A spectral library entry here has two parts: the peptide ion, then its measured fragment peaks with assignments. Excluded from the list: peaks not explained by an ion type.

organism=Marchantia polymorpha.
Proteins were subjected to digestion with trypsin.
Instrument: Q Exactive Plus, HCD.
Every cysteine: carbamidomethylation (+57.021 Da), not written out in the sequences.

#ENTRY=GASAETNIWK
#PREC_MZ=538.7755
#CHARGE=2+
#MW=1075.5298
# peak_mz	Intensity	ion
101.071	0.79	a2
102.055	0.14	E immonium
129.066	0.74	b2
129.102	0.29	y1-H2O
130.086	0.20	y1-NH3
147.113	0.48	y1
159.091	0.20	W immonium
198.087	0.41	b3-H2O
216.097	0.40	b3
269.123	0.24	b4-H2O
270.108	0.08	int SAE-H2O
288.118	0.09	int SAE
329.181	0.16	int TNI
333.191	0.86	y2
345.140	0.14	int ETN
398.167	0.10	b5-H2O
416.176	0.10	b5
446.274	0.15	y3
458.224	0.10	int ETNI
465.736	0.10	y8-H2O^2
501.255	0.09	y9-H2O^2
560.319	0.15	y4
661.365	0.77	y5
772.398	0.19	y6-H2O
790.407	1.00	y6
861.445	0.52	y7
948.476	0.50	y8
$$$$
Reliability: probable

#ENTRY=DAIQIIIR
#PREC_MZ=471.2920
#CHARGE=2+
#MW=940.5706
# peak_mz	Intensity	ion
101.071	0.07	Q immonium
158.092	0.02	y1-NH3
159.076	0.27	a2
169.061	0.01	b2-H2O
175.119	0.25	y1
187.071	0.29	b2
199.180	0.04	int II-CO
214.155	0.04	int IQ-CO
227.175	0.05	int II
242.149	0.20	int IQ
271.176	0.05	y2-NH3
272.158	0.04	a3
282.144	0.02	b3-H2O
288.202	0.12	y2
300.155	0.11	b3
321.718	0.01	y5^2
355.233	0.04	int IQI
378.260	0.02	y6^2
384.260	0.03	y3-NH3
401.286	0.32	y3
410.205	0.01	b4-H2O
428.213	0.04	b4
514.370	0.66	y4
541.296	0.03	b5
625.402	0.20	y5-NH3
642.428	1.00	y5
738.485	0.01	y6-NH3
755.513	0.23	y6
$$$$
Reliability: secure

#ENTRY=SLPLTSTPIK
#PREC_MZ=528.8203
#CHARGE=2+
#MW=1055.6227
# peak_mz	Intensity	ion
129.102	0.07	y1-H2O
130.086	0.05	y1-NH3
147.112	0.13	y1
173.128	0.79	a2
183.113	0.02	b2-H2O
183.149	0.46	int LP-CO
201.123	0.17	b2
211.143	0.28	int LP
260.194	0.01	y2
294.180	0.02	int PLT-H2O
298.175	0.02	b3
312.191	0.06	int PLT
339.237	0.01	y3-H2O
357.249	0.20	y3
399.222	0.02	int PLTS
419.754	0.27	y8-H2O^2
428.759	1.00	y8^2
458.296	0.04	y4
500.268	0.05	int PLTST
545.328	0.07	y5
597.321	0.03	int PLTSTP
646.375	0.68	y6
741.447	0.03	y7-H2O
759.458	0.32	y7
838.497	0.03	y8-H2O
856.512	0.58	y8
$$$$
Reliability: secure

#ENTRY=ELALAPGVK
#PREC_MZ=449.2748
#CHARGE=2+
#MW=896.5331
# peak_mz	Intensity	ion
102.055	0.08	a1
129.102	0.17	y1-H2O
130.086	0.08	y1-NH3
147.112	0.21	y1
215.138	0.69	a2
225.123	0.14	b2-H2O
243.133	0.15	b2
246.181	0.07	y2
254.149	0.13	int PGV
256.164	0.05	int ALA
282.180	0.03	int LAP
296.161	0.11	b3-H2O
303.201	0.07	y3
314.170	0.16	b3
325.186	0.09	int APGV
382.246	0.04	y4-H2O
400.254	1.00	y4
409.243	0.06	b4-H2O
471.292	0.74	y5
584.375	0.38	y6
655.413	0.49	y7
$$$$
Reliability: secure